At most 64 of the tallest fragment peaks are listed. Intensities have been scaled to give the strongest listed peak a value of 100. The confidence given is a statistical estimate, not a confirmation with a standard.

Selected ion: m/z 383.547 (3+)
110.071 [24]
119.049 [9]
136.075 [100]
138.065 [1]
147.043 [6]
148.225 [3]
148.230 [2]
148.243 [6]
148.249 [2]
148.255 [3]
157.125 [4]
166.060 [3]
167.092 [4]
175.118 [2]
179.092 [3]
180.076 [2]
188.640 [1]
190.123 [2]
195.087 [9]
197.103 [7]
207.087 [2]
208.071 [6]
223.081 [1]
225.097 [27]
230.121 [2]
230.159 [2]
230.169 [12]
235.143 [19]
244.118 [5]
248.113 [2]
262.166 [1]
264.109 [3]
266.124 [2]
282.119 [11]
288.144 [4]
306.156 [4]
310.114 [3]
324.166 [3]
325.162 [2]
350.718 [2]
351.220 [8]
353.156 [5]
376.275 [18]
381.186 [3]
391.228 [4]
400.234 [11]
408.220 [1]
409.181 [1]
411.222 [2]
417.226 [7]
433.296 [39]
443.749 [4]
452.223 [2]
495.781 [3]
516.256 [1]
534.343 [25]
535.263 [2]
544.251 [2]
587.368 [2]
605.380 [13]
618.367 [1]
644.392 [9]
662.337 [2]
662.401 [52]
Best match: YVSHGATGK(tmt) [99%]
PTMs: a TMT 6/10/11-plex tag on K9
Elemental formula: C48[13C]4H82N13[15N]O15
Intensity explained: 80%
Source protein: argininosuccinate synthase (ASS1, A0ABI7Y4R5)
Residues: 164-172
Protein's organism: Felis catus
Observed mass: 1147.619 Da
Residues the ladder does not order: Y1-V2
Fragment matches:
imm(H)	110.071
imm(Y)	136.075
int HG-CO	167.092
y1++	188.640
int HG	195.087
int SH-CO	197.103
int SH-H2O	207.087
int SH	225.097
cleaved tag	230.169
a2	235.143
b4++	244.118
int SHG-H2O	264.109
int HGA	266.124
int SHG	282.119
int VSH-H2O	306.156
int VSH	324.166
int SHGA	353.156
y1	376.275
int VSHG	381.186
y6-H2O++	391.228
y6++	400.234
y2	433.296
y7++	443.749
a5	516.256
y3	534.343
b5	544.251
y4-H2O	587.368
y4	605.380
y5-H2O	644.392
y5	662.401

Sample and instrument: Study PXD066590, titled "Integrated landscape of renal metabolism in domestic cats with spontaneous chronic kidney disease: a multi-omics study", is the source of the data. Organism: Felis catus. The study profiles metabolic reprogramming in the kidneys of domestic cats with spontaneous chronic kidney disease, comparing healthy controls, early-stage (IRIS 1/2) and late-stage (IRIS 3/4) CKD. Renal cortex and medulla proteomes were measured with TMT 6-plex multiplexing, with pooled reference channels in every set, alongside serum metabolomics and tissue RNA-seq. Digest: trypsin. Analysis was carried out on Orbitrap Fusion Lumos.